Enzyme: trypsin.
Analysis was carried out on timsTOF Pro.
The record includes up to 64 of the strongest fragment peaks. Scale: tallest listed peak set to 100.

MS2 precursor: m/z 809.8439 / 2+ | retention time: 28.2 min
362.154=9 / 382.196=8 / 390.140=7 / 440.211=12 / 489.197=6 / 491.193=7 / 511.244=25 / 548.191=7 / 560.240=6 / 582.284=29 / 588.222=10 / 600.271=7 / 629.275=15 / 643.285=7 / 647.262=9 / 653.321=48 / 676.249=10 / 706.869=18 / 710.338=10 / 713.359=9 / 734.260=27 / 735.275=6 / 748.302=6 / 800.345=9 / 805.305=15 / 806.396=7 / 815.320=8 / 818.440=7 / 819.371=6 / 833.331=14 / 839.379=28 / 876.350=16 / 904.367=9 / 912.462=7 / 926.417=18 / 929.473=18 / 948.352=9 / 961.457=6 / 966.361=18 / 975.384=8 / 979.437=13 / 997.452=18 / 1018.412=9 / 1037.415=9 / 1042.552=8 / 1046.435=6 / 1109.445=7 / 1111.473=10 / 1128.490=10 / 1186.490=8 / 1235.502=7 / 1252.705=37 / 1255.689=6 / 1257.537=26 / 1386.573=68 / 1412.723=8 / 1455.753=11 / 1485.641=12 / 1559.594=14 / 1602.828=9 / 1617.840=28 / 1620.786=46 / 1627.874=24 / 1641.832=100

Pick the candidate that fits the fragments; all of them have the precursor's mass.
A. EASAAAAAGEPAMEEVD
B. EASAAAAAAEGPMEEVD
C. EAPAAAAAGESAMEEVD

C; EAPAAAAAGESAMEEVD. Ion matches (b and y): 8 for A, 7 for B and 16 for C.

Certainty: fairly high, 95%
Peak assignments: 1386.573 b15 | 653.321 b8 | 582.284 b7 | 839.379 b10 | 1257.537 b14 | 511.244 b6 | 926.417 b11 | 966.361 y9 | 997.452 b12 | 979.437 b12-H2O | 1485.641 b16 | 440.211 b5 | 710.338 b9 | 1128.490 b13 | 948.352 y9-H2O | 362.154 y3 | 1037.415 y10 | 491.193 y4 | 489.197 int. MEEV